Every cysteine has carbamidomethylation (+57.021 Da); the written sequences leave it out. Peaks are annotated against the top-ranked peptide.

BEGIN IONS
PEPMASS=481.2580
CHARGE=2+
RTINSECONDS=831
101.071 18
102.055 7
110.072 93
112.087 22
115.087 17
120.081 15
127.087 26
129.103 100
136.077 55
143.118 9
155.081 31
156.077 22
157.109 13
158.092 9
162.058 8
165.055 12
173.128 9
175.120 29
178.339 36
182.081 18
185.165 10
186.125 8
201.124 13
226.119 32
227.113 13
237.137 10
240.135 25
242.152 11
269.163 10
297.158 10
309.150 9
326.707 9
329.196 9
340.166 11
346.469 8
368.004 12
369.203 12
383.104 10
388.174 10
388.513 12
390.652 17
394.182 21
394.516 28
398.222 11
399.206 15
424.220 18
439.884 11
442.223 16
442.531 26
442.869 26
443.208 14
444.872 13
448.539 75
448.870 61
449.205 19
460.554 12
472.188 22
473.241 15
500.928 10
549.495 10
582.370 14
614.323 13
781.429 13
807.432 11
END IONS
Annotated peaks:
  182.081 y1 +Y
  424.220 y3 +KN
  807.432 y7
  155.081 b2 +GP
  226.119 b3 +A
  297.158 b4 +A
  127.087 a2
  269.163 a4
  101.071 Q immonium
  136.077 Y immonium
Assignment: GPAAIQKNY 65% or something unlisted 35%
Precursor neutral mass: 960.501 Da

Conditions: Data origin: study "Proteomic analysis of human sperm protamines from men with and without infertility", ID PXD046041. The sample analysed here came from Homo sapiens. Sample conditions: material: sperm; extract: acid-extracted protamines, gel bands of protamine 1 and 2. Peptides were generated by digestion with chymotrypsin. Data acquired on Orbitrap Fusion Lumos.